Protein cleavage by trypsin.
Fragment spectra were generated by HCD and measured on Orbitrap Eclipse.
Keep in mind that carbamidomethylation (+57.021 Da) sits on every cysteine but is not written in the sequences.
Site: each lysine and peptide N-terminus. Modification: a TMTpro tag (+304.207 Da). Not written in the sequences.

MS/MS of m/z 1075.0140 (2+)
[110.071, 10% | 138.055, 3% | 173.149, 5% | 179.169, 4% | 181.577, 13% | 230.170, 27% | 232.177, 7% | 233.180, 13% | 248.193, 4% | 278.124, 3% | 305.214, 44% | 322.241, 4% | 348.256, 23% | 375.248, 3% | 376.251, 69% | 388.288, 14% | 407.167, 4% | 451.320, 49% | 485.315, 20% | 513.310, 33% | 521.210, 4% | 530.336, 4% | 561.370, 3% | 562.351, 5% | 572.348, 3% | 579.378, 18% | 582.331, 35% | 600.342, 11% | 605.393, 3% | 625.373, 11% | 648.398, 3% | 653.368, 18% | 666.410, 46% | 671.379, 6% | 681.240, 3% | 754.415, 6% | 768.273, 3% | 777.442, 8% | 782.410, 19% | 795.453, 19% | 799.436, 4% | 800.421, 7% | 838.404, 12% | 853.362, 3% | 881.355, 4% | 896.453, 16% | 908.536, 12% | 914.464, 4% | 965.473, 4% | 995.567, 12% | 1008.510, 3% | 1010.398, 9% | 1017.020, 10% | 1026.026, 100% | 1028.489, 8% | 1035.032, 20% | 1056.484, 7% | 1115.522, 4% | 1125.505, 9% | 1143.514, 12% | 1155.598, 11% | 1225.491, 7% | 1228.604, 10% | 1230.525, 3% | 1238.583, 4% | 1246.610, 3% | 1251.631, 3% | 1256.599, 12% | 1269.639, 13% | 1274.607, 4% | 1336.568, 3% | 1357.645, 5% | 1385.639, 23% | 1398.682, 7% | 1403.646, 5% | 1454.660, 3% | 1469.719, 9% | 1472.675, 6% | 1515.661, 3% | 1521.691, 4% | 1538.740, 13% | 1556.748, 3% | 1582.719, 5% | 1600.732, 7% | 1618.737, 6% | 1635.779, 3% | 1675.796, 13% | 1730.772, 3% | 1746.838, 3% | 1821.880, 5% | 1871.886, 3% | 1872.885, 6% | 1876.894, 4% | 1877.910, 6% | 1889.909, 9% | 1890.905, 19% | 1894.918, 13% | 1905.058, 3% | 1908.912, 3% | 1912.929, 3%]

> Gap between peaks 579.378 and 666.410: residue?
The two peaks differ by 87.032; this matches serine (S), residue mass 87.032.

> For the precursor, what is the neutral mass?
2148.013 Da [(m/z − 1.00728) × 2].

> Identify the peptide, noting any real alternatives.
* AHS(ph)AENCSLESQK, almost certain, 99%

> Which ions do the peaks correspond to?
| m/z | ion |
|---|---|
| 110.071 | immonium H |
| 305.214 | cleaved tag |
| 348.256 | a1 |
| 376.251 | b1 |
| 451.320 | y1 |
| 485.315 | a2 |
| 513.310 | b2 |
| 561.370 | y2-H2O |
| 562.351 | y2-NH3 |
| 579.378 | y2 |
| 582.331 | b3-H3PO4 |
| 648.398 | y3-H2O |
| 653.368 | b4-H3PO4 |
| 666.410 | y3 |
| 777.442 | y4-H2O |
| 782.410 | b5-H3PO4 |
| 795.453 | y4 |
| 838.404 | y12-H3PO4²⁺ |
| 896.453 | b6-H3PO4 |
| 908.536 | y5 |
| 995.567 | y6 |
| 1026.026 | parent-H3PO4²⁺ |
| 1056.484 | b7-H3PO4 |
| 1143.514 | b8-H3PO4 |
| 1155.598 | y7 |
| 1251.631 | y8-H2O |
| 1256.599 | b9-H3PO4 |
| 1269.639 | y8 |
| 1336.568 | b9-H2O |
| 1385.639 | b10-H3PO4 |
| 1398.682 | y9 |
| 1469.719 | y10 |
| 1472.675 | b11-H3PO4 |
| 1538.740 | y11-H3PO4 |
| 1600.732 | b12-H3PO4 |
| 1675.796 | y12-H3PO4 |

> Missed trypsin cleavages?
Missed cleavages: none.

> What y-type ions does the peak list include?
y1, y2, y3, y4, y5, y6, y7, y8, y9 and y10.

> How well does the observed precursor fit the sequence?
Calculation gives m/z 1075.0157, hence an error of -1.5 ppm.